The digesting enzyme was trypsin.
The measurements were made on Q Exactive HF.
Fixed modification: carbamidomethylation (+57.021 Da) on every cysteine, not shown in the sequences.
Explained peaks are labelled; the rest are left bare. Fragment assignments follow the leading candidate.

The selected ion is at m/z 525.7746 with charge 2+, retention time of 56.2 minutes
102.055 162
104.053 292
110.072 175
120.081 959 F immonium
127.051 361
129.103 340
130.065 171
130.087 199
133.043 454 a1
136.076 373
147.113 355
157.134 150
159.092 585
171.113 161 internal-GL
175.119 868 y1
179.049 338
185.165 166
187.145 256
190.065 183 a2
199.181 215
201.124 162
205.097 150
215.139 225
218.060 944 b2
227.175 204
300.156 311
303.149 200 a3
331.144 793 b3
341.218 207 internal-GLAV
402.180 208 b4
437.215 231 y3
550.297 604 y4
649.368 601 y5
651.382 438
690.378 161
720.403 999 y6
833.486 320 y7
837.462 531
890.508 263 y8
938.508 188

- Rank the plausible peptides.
  CGLAVLFDR
Chance of being right: 0.99

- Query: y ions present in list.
  y1, y3, y4, y5, y6, y7 and y8.

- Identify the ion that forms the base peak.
  The annotation at m/z 720.403 is y6, which stands for the last 6 residues (AVLFDR), charge 1+.

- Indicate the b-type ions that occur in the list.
  b2, b3 and b4.

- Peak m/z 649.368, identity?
  The annotation at m/z 649.368 is y5, which stands for the last 5 residues (VLFDR), charge 1+.